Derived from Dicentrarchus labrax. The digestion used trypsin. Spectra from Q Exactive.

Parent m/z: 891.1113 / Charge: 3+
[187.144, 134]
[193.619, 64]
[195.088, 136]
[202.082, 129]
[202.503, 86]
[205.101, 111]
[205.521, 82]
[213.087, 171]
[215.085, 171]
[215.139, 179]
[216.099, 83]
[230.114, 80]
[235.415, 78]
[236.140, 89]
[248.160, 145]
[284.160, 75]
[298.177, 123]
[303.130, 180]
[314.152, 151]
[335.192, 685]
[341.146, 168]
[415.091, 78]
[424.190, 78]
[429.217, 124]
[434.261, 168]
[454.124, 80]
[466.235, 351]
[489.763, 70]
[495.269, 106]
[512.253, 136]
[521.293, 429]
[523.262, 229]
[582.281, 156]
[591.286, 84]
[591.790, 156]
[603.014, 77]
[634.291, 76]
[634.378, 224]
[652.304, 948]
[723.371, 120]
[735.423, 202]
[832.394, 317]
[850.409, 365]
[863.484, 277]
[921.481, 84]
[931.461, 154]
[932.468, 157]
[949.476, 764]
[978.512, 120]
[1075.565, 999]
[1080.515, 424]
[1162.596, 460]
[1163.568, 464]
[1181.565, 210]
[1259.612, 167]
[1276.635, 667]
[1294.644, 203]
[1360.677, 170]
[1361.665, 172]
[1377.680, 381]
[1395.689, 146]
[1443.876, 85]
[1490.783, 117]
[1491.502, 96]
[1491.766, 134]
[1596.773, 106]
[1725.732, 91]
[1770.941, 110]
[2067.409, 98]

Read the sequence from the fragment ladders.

Since the precursor at m/z 891.1113 has charge 3+, its neutral mass is 2670.312 Da.

Stepping through the y ions from the C-terminus, beginning from water plus a proton (19.018):
y2 248.160: +229.142 = a gap that could be K + T
y3 335.192: +87.032 = S
y4 434.261: +99.069 = V
y5 521.293: +87.032 = S
y6 634.378: +113.085 = L/I
y7 735.423: +101.045 = T
y8 863.484: +128.061 = Q
y9 978.512: +115.028 = D
y10 1075.565: +97.053 = P
y11 1162.596: +87.031 = S
y12 1276.635: +114.039 = N
y13 1377.680: +101.045 = T
y14 1490.783: +113.103 = L/I
Mass difference, last y ion to MH+: 1180.54 = residues not identified by this step

With a proton (1.007) as the starting point, the b ladder from the N-terminus reads:
b2 195.088: +194.081 = a gap that could be G + H
b4 424.190: +229.102 = a gap that could be Q + T
b5 523.262: +99.072 = V
b6 652.304: +129.042 = E
b8 850.409: +198.105 = a gap that could be P + T
b9 949.476: +99.067 = V
b10 1080.515: +131.039 = M
b11 1181.565: +101.050 = T
b12 1294.644: +113.079 = L/I
b13 1395.689: +101.045 = T
b15 1596.773: +201.084 = a gap that could be N + S

Putting the steps together: <194.081><229.102>VE<198.105>VMTLTNSPDQTLSVS<229.142>. This is not a full sequence. Each L may be isoleucine.

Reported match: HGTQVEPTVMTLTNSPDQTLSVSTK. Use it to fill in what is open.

HG accounts for the 194.081 gap (calc. 194.080).
TQ accounts for the 229.102 gap (calc. 229.106).
PT accounts for the 198.105 gap (calc. 198.100).
TK accounts for the 229.142 gap (calc. 229.143).
Its calculated mass is 2670.317 Da, and the precursor gives 2670.312.

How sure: 99%
Ion assignments: y2 at 248.160, y3 at 335.192, y4 at 434.261, y5 at 521.293, y6 at 634.378, y7 at 735.423, y8 at 863.484, y9 at 978.512, y9 2+ at 489.763, y10 at 1075.565, y11 at 1162.596, y12 at 1276.635, y13 at 1377.680, y14 at 1490.783, b2 at 195.088, b4 at 424.190, b5 at 523.262, b6 at 652.304, b8 at 850.409, b9 at 949.476, b10 at 1080.515, b11 at 1181.565, b11 2+ at 591.286, b12 at 1294.644, b13 at 1395.689, b15 at 1596.773, y12-NH3 at 1259.612, b6-H2O at 634.291, b8-H2O at 832.394, b9-H2O at 931.461, b9-H2O 2+ at 466.235, b11-H2O 2+ at 582.281, a5 at 495.269, a9 at 921.481, TL-CO internal at 187.144, NS internal at 202.082, PD internal at 213.087, TL internal at 215.139, TN internal at 216.099, TQ internal at 230.114, PTV internal at 298.177, TNS internal at 303.130, PDQ internal at 341.146, PTVM internal at 429.217, b9-H2O iso1 at 932.468